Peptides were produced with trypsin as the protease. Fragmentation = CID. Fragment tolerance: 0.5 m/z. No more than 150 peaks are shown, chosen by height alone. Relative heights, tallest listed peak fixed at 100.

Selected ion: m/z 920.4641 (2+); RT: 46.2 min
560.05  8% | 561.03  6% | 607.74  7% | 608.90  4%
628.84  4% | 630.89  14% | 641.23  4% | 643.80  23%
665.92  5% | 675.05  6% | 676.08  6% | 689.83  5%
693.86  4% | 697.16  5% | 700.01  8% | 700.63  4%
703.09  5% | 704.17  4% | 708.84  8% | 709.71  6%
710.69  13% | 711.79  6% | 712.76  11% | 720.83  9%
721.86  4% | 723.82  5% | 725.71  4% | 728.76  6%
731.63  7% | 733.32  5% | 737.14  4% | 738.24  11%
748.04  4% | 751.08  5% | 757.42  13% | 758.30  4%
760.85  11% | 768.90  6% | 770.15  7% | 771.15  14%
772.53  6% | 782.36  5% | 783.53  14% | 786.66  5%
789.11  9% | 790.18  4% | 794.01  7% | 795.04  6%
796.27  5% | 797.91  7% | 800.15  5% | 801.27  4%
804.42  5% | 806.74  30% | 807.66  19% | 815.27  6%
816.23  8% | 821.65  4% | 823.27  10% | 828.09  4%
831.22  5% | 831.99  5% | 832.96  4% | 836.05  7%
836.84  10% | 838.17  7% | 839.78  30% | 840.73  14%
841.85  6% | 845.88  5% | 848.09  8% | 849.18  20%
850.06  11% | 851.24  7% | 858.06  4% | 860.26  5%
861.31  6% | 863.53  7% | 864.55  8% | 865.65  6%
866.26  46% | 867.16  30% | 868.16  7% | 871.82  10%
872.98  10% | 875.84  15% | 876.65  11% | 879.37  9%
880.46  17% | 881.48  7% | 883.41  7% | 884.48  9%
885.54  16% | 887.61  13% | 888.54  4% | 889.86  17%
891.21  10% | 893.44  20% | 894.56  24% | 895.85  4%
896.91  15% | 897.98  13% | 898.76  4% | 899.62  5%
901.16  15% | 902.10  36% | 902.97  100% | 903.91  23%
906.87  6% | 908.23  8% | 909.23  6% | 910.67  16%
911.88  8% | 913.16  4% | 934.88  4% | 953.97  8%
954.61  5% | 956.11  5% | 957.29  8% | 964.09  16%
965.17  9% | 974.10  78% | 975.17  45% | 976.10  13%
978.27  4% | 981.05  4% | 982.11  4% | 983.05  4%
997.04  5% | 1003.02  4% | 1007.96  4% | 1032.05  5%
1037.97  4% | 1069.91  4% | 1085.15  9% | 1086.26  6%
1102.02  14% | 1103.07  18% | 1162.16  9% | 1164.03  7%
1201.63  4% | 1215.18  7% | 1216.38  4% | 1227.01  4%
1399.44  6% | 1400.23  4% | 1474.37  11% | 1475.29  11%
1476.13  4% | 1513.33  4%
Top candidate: LNVGGPSLQPSDDTGLNR
Est. probability: 99%
Other contenders: none found
Mods: none
Molecular formula: C76H126N24O29
Theoretical neutral mass: 1838.9123 Da
Backbone bonds with an ion: 3 of 17
Order not fixed by the main ion series: L1-V3, G4-L8, P10-R18
Fragment ions:
ion	m/z
y9	974.10
y15 2+	757.42
b8	738.24
b9 +Q	866.26
b9 iso1	867.16
y9 iso1	975.17